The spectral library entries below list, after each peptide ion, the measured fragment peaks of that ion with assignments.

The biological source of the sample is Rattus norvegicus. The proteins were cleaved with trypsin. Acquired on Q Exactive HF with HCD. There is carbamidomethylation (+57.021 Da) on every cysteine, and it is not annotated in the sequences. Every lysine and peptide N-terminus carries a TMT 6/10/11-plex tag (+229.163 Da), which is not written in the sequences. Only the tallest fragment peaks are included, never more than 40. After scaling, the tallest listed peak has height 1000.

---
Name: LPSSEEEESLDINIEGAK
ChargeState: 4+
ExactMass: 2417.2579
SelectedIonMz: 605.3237
Mz: [102.056, 110.072, 120.081, 199.072, 200.139, 201.124, 217.082, 228.134, 229.118, 230.171, 241.082, 259.093, 316.151, 328.116, 343.163, 343.255, 376.276, 427.184, 436.732, 445.192, 447.315, 473.333, 504.335, 527.339, 596.363, 614.372, 615.368, 633.379, 671.389, 715.422, 725.400, 743.416, 746.462, 821.484, 860.510, 872.457, 879.484, 1001.499, 1130.545, 1199.576]
height: [554, 61, 79, 81, 68, 148, 53, 105, 73, 200, 144, 197, 147, 55, 82, 316, 461, 53, 57, 52, 185, 99, 1000, 162, 137, 238, 166, 664, 153, 79, 55, 433, 131, 55, 130, 336, 64, 160, 63, 67]
assignment: ["immonium E", null, null, "int. SE-H2O", "int. IN-CO", "int. SL", "int. SE", "int. IN", "int. LD", "intact tag", "int. EE-H2O", "int. EE", "int. SLD", null, "int. DIN", "b1+", "y1+", null, null, "int. ESLD", "y2+", null, "y3+", "b3+", "b4-H2O+", "b4+", "y4-H2O+", "y4+", null, "a5+", "b5-H2O+", "b5+", "y5+", null, "y6+", "b6+", null, "b7+", "b8+", "b9-H2O+"]
Probability: 0.99